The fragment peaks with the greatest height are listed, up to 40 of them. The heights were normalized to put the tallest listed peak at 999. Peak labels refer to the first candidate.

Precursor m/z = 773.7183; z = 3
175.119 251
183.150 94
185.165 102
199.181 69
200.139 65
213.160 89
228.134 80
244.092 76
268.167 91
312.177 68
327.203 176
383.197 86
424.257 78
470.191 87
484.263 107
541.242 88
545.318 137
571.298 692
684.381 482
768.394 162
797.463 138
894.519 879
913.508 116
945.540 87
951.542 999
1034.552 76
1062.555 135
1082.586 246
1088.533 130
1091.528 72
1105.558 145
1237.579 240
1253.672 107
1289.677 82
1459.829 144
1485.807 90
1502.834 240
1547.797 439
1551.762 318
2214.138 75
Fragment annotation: y1 at 175.12 | y2 at 312.18 | y4 at 484.26 | y5 at 571.30 | y6 at 684.38 | y7 at 797.46 | y8 at 894.52 | y9 at 951.54 | y10 at 1082.59 | y14 at 1551.76 | b5 at 424.26 | b8 at 768.39 | b12 at 1237.58 | int(DQ) at 244.09 | int(PGL) at 268.17 | int(PGLD) at 383.20 | int(PENE) at 470.19
Match: VGPGLDQTPENEMGPLISTAHR (confident, 99%)
Calculated mass: 2318.1325 Da
Precursor mass error: +0.2 ppm
Bonds covered: 11 of 21
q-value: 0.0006
Protein: methylmalonate-semialdehyde dehydrogenase (CoA acylating) (HWQ14_11320, A0A7H8UEF7)
Position in protein: 311-332
Observed mass: 2318.133 Da

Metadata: Species sampled: Enterobacter cloacae. Enzyme: trypsin. Analysis was carried out on Q Exactive Plus. Fragments with a clear isotope pattern were recalculated as singly charged ions.